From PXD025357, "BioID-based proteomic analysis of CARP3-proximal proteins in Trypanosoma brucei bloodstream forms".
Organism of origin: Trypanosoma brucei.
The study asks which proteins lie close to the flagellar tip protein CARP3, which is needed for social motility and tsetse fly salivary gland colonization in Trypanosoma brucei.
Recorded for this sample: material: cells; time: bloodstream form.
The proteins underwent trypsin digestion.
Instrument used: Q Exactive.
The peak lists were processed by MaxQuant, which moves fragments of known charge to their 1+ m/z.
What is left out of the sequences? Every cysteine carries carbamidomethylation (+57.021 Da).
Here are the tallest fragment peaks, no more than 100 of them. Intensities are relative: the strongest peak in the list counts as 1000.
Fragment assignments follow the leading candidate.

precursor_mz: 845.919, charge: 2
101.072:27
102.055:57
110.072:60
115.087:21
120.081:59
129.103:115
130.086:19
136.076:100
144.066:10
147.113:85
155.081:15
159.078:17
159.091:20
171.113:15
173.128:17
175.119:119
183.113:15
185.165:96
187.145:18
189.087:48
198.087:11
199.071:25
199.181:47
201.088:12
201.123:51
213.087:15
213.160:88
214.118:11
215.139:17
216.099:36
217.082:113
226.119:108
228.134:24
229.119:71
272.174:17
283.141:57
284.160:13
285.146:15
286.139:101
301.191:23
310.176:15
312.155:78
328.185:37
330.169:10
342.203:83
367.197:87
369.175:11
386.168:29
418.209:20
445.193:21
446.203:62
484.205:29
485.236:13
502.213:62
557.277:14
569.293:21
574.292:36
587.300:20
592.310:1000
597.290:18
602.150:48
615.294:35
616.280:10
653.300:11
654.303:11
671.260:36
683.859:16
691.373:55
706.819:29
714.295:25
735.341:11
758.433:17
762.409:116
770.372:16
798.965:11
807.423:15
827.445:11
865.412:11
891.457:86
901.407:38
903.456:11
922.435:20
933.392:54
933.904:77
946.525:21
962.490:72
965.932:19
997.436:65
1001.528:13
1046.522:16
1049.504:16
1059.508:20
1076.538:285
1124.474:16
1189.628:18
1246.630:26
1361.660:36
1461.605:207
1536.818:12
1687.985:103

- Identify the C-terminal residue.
  Lysine [K].

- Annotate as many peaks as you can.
  147.113 = y1; 310.176 = y2; 367.197 = y3; 592.310 = y5; 691.373 = y6; 762.409 = y7; 891.457 = y8; 962.490 = y9; 1076.538 = y10; 1189.628 = y11; 1246.630 = y12; 1361.660 = y13; 217.082 = b2; 330.169 = b3; 445.193 = b4; 502.213 = b5; 615.294 = b6; 129.103 = y1-H2O; 130.086 = y1-NH3; 1059.508 = y10-NH3; 199.071 = b2-H2O; 312.155 = b3-H2O; 484.205 = b5-H2O; 597.290 = b6-H2O; 189.087 = a2; 587.300 = a6; 171.113 = internal GI; 187.145 = internal TL-CO; 201.088 = internal AE; 201.123 = internal LD-CO; 215.139 = internal TL; 226.119 = internal PQ; 228.134 = internal IN; 229.119 = internal LD; 283.141 = internal PQG; 286.139 = internal LDG; 386.168 = internal NAEA; 446.203 = internal PQGY; 101.072 = immonium Q; 102.055 = immonium E; 136.076 = immonium Y

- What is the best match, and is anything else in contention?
  DTLDGINAEAVPQGYK
Certainty: high, 99%

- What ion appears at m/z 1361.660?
  m/z 1361.660 is due to y13, that is, the last 13 residues (DGINAEAVPQGYK), charge 1+.